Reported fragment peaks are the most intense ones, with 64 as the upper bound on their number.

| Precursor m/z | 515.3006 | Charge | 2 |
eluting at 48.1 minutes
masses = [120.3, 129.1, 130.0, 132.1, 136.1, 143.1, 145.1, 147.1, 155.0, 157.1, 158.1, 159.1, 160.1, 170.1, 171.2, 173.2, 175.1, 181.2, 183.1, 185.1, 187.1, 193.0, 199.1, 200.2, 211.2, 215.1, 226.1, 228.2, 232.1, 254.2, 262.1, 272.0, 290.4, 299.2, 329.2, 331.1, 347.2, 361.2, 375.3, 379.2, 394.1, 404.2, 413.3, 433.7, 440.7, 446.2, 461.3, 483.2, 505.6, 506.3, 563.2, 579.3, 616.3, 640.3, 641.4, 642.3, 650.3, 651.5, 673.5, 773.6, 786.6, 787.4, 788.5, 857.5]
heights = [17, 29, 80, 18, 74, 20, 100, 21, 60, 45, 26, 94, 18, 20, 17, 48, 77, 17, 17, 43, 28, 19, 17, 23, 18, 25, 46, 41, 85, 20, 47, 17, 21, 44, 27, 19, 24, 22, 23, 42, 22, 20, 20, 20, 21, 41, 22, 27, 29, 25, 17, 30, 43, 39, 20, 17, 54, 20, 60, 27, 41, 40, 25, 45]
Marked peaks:
ion	m/z
y1	147.1
y2	262.1
y3	375.3
y4	446.2
y6	673.5
y7	786.6
y8	857.5
b2	173.2
y1-H2O	129.1
b3-H2O	226.1
a2	145.1
a4	329.2
Rank 1: ATALNLAIDK, 0.99
Modifications: none | Molecular formula: C45H80N12O15 | Calculated monoisotopic mass: 1028.5866 Da | Mass error: +0.0 ppm | Explained intensity: 24% | Bond coverage: 7 of 9 | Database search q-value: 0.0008 | Source protein: Enoyl-CoA hydratase (MSMEG_5639, A0R3Y5) | Residues: 75-84

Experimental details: The sample under study is from Mycolicibacterium smegmatis. The sample: material: whole cells; medium: Middlebrook 7H9; time: mid-exponential phase (OD600 0.8); genotype: nagA deletion mutant. Digestion was done with trypsin. Run on Orbitrap Fusion. Fragment tolerance: 0.5 m/z.